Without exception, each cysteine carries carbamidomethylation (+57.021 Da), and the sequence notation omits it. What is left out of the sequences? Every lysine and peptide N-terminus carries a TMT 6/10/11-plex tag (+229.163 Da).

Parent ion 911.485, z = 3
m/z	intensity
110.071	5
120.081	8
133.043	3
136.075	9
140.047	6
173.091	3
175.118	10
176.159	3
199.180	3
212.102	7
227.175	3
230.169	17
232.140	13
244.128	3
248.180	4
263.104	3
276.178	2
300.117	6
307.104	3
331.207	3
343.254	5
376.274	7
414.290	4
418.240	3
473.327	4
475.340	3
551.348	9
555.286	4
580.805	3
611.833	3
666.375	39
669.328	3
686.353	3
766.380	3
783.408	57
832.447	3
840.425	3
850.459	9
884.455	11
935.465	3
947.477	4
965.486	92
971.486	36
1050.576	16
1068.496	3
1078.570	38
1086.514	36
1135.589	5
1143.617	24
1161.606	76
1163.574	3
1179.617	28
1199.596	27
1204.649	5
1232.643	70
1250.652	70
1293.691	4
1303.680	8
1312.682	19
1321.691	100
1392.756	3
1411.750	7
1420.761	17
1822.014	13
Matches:
* IAHDPSDITAAVILDSTPNPGSVGR 99%
Modifications: only the fixed ones
Intensity explained: 89%
Bond coverage: 21 of 24
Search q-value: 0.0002
Neutral mass: 2731.433 Da
Order not fixed by the main ion series: P5-S6, N19-G21
Fragment assignments: 1321.691 b11; 965.486 b7; 1161.606 b9-H2O; 1232.643 b10-H2O; 1250.652 b10; 783.408 y8; 666.375 b4; 1078.570 b8; 1086.514 y11; 971.486 y10; 1179.617 b9; 1199.596 y12; 1312.682 y13; 230.169 tag ion; 1420.761 b12; 1050.576 a8; 232.140 y2; 884.455 y9; 175.118 y1; 850.459 b6; 551.348 b3; 1303.680 b11-H2O; 212.102 internal-PN; 1411.750 y14; 300.117 internal-DPS; 343.254 b1; 110.071 immonium H; 414.290 b2; 947.477 b7-H2O; 1293.691 a11; 555.286 y6-NH3; 244.128 internal-TAA; 331.207 y3; 173.091 internal-TA; 766.380 y8-NH3; 669.328 y7-NH3; 832.447 b6-H2O; 418.240 y4; 227.175 internal-IL; 1392.756 a12; 199.180 internal-IL-CO; 686.353 y7; 1068.496 y11-H2O; 276.178 b3++

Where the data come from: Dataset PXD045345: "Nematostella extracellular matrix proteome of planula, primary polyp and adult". The sample was obtained from Nematostella vectensis. Experimental condition: material: decellularized mesoglea (extracellular matrix). Digestion: trypsin. The measurements were made on Q Exactive.